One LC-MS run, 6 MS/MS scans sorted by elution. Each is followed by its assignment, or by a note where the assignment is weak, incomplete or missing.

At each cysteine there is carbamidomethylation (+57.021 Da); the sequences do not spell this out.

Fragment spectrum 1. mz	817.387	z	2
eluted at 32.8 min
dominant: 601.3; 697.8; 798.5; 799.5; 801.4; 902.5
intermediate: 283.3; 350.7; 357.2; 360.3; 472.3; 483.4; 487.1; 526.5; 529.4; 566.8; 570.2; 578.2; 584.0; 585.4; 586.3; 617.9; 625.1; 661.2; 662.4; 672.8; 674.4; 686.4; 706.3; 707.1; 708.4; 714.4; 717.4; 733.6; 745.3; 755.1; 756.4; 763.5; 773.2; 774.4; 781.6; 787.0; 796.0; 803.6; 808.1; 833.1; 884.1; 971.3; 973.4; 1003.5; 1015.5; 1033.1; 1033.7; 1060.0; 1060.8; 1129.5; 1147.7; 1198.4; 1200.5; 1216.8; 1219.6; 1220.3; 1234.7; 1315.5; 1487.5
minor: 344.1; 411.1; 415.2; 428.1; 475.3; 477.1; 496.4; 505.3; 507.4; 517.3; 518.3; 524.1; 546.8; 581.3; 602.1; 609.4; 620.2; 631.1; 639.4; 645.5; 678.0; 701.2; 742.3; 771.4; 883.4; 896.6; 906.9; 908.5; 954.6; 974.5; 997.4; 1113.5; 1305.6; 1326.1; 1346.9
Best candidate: AEAGASSSATSIN(-17.03)GSVNK
How sure: more likely than not
Close rivals: AEAGASSSATSINGSVN(-17.03)K, less likely
The site of the modification is ambiguous.
Ion assignments (top candidate):
- y9, 902.5
- y8, 801.4
- y6, 601.3
- y7, 714.4
- y13, 1234.7
- y16^2+, 717.4
- y10, 973.4
- y12, 1147.7
- b6, 487.1
- y16-H2O^2+, 708.4
- b12-H2O, 1015.5
- parent-H2O^2+, 808.1
- b12, 1033.7
- y12-H2O, 1129.5
- b17, 1487.5
- b8, 661.2
- y3, 360.3
- y14, 1305.6
- b13-NH3, 1113.5
- y10 isotope, 974.5

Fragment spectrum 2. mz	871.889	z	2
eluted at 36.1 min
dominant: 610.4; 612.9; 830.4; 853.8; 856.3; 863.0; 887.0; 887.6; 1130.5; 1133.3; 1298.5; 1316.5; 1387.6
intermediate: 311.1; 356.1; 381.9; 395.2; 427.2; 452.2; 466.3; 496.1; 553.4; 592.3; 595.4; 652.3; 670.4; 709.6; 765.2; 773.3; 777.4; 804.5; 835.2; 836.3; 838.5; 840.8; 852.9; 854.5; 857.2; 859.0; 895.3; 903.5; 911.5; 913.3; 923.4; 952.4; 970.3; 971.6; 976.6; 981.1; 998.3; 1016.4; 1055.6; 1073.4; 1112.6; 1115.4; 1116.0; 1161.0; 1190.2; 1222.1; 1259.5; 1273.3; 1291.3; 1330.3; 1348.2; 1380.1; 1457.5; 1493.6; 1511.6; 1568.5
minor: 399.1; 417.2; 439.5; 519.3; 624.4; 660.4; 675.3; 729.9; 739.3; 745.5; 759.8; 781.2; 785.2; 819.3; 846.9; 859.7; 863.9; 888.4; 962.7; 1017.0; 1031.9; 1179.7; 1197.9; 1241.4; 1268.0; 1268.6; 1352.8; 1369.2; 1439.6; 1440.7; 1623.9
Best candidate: AAAAAAGEGGEGGYGTGYGR
How sure: almost certain
Ion assignments:
- parent-H2O^2+, 863.0
- y12, 1130.5
- y14, 1316.5
- y6, 610.4
- b11, 856.3
- b14, 1133.3
- y8, 830.4
- y9, 887.6
- y15, 1387.6
- b18, 1511.6
- b14-H2O, 1115.4
- y4, 452.2
- y11, 1073.4
- b12, 913.3
- y5, 553.4
- y17^2+, 765.2
- y13, 1259.5
- y7, 773.3
- b13, 970.3
- b12-H2O, 895.3
- b11-H2O, 838.5
- b8-H2O, 595.4
- b6, 427.2
- b9, 670.4
- y10, 1016.4
- b18-H2O, 1493.6
- b9-H2O, 652.3
- b11 isotope, 857.2
- b19, 1568.5
- y3, 395.2
- y6-H2O, 592.3
- b5, 356.1
- b13-H2O, 952.4
- y10-H2O, 998.3
- b7-H2O, 466.3
- a6, 399.1
- y16-H2O, 1440.7
- y13-H2O, 1241.4
- y16^2+, 729.9

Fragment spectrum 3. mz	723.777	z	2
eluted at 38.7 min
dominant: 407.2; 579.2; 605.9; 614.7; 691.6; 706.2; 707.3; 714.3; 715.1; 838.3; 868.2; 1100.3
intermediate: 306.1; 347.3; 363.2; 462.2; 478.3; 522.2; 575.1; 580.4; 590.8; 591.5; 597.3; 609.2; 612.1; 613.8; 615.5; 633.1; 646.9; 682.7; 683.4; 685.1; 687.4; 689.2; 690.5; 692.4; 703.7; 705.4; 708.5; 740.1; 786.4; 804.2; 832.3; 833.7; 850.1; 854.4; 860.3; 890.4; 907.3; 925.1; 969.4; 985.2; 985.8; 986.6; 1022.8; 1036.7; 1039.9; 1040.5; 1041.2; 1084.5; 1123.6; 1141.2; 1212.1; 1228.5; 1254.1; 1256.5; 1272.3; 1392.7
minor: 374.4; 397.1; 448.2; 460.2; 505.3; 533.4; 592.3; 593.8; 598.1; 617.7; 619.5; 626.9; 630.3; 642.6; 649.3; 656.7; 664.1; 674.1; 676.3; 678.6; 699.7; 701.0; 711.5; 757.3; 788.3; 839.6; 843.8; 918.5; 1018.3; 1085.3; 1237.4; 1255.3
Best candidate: SMQDM(+15.99)MQGDTMR
How sure: almost certain
Ion assignments:
- y5, 579.2
- y6, 707.3
- y9, 1100.3
- parent-H2O^2+, 714.3
- y10^2+, 614.7
- y7, 838.3
- y10-H2O^2+, 605.9
- y3, 407.2
- b7, 868.2
- b5, 609.2
- b6, 740.1
- y4, 522.2
- b11, 1272.3
- y5 isotope, 580.4
- y10, 1228.5
- y6 isotope, 708.5
- y2, 306.1
- b8-H2O, 907.3
- y6-H2O, 689.2
- b4, 462.2
- y4-NH3, 505.3

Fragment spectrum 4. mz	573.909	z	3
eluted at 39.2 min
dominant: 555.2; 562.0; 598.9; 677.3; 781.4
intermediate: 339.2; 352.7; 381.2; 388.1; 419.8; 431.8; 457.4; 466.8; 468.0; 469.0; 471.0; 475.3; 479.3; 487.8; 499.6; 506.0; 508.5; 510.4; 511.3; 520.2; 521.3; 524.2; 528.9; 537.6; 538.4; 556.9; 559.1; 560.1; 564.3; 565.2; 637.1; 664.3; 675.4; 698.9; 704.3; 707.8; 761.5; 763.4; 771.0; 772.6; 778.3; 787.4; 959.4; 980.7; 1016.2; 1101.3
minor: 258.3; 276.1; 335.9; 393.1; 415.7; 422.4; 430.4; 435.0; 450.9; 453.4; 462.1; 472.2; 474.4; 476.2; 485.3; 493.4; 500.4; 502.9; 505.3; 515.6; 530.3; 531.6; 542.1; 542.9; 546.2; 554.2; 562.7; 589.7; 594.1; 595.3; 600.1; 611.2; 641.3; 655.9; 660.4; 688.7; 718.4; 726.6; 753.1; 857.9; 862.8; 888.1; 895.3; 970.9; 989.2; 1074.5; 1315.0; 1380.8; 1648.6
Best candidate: ASFSMSCSTGPQGQM(+15.99)K
How sure: almost certain
Ion assignments:
- y10^2+, 555.2
- y11^2+, 598.9
- y14^2+, 781.4
- y9^2+, 475.3
- b10^2+, 508.5
- y13^2+, 707.8
- y6^2+, 352.7
- b5, 524.2
- y6, 704.3
- b10-H2O^2+, 499.6
- y4, 479.3
- y7^2+, 381.2
- y7, 761.5
- y14-H2O^2+, 772.6
- y8^2+, 431.8
- y12^2+, 664.3
- b9, 959.4
- b15^2+, 787.4
- y15, 1648.6
- b6, 611.2
- b4, 393.1
- y3, 422.4

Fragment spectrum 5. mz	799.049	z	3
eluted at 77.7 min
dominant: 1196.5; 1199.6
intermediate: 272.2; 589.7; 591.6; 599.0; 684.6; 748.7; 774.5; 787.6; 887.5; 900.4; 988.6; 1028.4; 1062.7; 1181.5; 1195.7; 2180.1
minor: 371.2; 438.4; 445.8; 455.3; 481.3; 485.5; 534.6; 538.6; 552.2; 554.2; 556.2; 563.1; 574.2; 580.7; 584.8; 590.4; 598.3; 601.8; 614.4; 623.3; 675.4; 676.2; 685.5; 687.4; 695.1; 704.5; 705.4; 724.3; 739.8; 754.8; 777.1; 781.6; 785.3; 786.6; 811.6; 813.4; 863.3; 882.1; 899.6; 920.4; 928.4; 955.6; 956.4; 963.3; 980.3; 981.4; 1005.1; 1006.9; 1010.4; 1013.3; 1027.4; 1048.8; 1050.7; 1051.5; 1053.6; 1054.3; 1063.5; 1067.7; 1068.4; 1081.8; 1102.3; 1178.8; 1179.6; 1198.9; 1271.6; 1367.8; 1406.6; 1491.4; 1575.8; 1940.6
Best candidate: SKPAATGGN(+0.98)DQPAPNTICENVPR
How sure: highly likely
Ion assignments:
- y10, 1199.6
- b13, 1196.5
- y12^2+, 684.6
- y6, 774.5
- y21, 2180.1
- b11, 1028.4
- b21^2+, 1062.7
- y10-H2O^2+, 591.6
- b13-H2O^2+, 589.7
- b13^2+, 599.0
- y8, 988.6
- y7, 887.5
- y13^2+, 748.7
- b10, 900.4
- y2, 272.2
- b16^2+, 754.8
- b15^2+, 704.5
- b21-H2O^2+, 1053.6
- y5, 614.4
- b5, 455.3
- y15^2+, 863.3
- b12-H2O^2+, 554.2
- y12, 1367.8
- y21-H2O^2+, 1081.8
- b11-H2O, 1010.4
- y4, 485.5
- b20^2+, 1013.3

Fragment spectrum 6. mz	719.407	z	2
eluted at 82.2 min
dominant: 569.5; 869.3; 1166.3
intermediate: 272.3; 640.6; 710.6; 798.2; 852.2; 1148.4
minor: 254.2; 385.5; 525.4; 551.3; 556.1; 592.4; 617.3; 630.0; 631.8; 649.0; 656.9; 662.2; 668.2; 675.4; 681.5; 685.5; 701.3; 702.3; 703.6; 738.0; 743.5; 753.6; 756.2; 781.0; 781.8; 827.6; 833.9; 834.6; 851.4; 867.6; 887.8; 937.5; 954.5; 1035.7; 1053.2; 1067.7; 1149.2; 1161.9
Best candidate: AAEVISNLAPSIPR
How sure: almost certain
Ion assignments:
- y5, 569.5
- b9, 869.3
- y2 or b3, 272.3
- y6, 640.6
- parent-H2O^2+, 710.6
- b9-H2O, 851.4
- y8, 867.6
- y9, 954.5
- y7, 753.6
- b7, 685.5
- y3, 385.5
- y10, 1067.7

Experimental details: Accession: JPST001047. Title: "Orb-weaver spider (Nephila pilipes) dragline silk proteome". The sample was obtained from Nephila pilipes. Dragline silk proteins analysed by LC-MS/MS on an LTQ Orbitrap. The sample: material: dragline silk. Proteins were proteolysed with trypsin. Source instrument: LTQ Orbitrap. Fragments were measured at unit resolution, so match them within 0.5 m/z.